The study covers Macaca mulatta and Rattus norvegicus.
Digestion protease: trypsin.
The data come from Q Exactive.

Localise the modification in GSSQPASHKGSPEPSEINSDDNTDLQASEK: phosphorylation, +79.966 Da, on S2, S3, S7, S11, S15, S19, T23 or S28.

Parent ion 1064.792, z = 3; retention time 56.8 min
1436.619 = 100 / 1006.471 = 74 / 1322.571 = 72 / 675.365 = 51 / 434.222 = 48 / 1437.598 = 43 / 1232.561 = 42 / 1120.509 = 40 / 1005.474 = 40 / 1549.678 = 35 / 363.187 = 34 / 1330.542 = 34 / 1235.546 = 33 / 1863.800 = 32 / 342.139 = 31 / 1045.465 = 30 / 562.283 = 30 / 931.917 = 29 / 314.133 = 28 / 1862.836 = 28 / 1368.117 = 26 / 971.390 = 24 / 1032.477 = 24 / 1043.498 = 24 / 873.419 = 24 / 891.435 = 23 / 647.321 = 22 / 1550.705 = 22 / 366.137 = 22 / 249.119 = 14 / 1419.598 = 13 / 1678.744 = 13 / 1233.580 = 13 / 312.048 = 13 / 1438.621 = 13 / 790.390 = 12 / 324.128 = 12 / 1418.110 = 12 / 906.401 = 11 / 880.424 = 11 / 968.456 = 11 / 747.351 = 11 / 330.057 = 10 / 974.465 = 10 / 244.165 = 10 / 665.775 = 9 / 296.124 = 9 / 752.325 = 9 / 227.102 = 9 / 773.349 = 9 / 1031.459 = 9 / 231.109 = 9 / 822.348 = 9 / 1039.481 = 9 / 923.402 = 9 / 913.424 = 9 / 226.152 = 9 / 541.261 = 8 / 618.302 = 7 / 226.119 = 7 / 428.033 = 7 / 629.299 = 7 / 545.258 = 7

S11 fits b8 at 752.325 and b9 at 880.424; the alternative, S7, fails to. With the modification on S11 there is a fit to y17++ at 931.917, b13 at 1330.542 and y17 at 1862.836; with it on S15 there is not. There is a fit between b8 at 752.325 and b9 at 880.424 and S11, and none between b8 at 752.325 and b9 at 880.424 and S3. The modification lies on S11, hence GSSQPASHKGS[+79.9663]PEPSEINSDDNTDLQASEK.

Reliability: high
Fragment annotation: y13 = 1436.62, b11-H3PO4 = 1006.47, y12 = 1322.57, y6 = 675.37, y4 = 434.22, b13-H3PO4 = 1232.56, y10 = 1120.51, y9 = 1005.47, y14 = 1549.68, y3 = 363.19, b13 = 1330.54, y11 = 1235.55, b4-H2O = 342.14, b21-H3PO4++ = 1045.47, y5 = 562.28, y17++ = 931.92, int EPS = 314.13, y17 = 1862.84, y26-H3PO4++ = 1368.12, y8-H2O = 873.42, y8 = 891.44, y13-NH3 = 1419.60, y15 = 1678.74, y7 = 790.39, b9 = 880.42, b13++ = 665.78, int EPS-H2O = 296.12, b8 = 752.33, int PE = 227.10, b16-H3PO4++ = 773.35, b16++ = 822.35, y17-NH3++ = 923.40, int PSEIN = 541.26, int QP = 226.12, y5-NH3 = 545.26